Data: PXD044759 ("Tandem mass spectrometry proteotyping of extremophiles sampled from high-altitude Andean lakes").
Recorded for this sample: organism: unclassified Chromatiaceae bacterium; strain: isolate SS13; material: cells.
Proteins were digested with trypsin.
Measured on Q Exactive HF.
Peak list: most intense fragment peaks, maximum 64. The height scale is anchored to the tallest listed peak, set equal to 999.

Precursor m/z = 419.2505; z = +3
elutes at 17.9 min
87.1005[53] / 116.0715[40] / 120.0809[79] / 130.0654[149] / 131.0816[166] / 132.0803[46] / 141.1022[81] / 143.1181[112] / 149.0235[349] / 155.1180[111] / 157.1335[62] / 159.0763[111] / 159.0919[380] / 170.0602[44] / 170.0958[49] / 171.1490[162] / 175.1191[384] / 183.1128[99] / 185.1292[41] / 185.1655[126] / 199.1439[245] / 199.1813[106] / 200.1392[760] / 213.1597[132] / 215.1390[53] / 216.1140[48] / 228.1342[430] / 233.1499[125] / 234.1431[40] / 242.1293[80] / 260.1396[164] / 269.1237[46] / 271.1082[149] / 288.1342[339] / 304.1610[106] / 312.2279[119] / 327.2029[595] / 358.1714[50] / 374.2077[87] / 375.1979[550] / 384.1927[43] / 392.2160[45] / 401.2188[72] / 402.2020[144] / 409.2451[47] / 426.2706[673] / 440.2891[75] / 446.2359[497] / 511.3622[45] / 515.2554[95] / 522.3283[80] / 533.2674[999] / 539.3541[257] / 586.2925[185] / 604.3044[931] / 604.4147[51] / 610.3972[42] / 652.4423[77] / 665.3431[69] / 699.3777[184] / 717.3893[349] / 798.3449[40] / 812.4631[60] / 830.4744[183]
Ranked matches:
1. NIVVILASAAER (0.99)
Chemical formula: C55H98N16O17; Theoretical neutral mass: 1254.7296 Da; Share of listed intensity explained: 72%; Backbone bonds with an ion: 10 of 11; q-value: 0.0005; Observed mass: 1254.730 Da
Identified fragments:
- 131.0816: internal AS-CO
- 157.1335: internal LA-CO
- 159.0763: internal AS
- 171.1490: internal VV-CO
- 175.1191: y1
- 185.1292: internal LA
- 185.1655: internal IV-CO
- 199.1439: internal VV
- 200.1392: a2
- 213.1597: internal IV
- 228.1342: b2
- 304.1610: y2
- 312.2279: internal IVV
- 327.2029: b3
- 358.1714: y3-NH3
- 375.1979: y3
- 409.2451: b4-NH3
- 426.2706: b4
- 446.2359: y4
- 511.3622: a5
- 515.2554: y5-H2O
- 522.3283: b5-NH3
- 533.2674: y5
- 539.3541: b5
- 586.2925: y6-H2O
- 604.3044: y6
- 652.4423: b6
- 699.3777: y7-H2O
- 717.3893: y7
- 812.4631: y8-H2O
- 830.4744: y8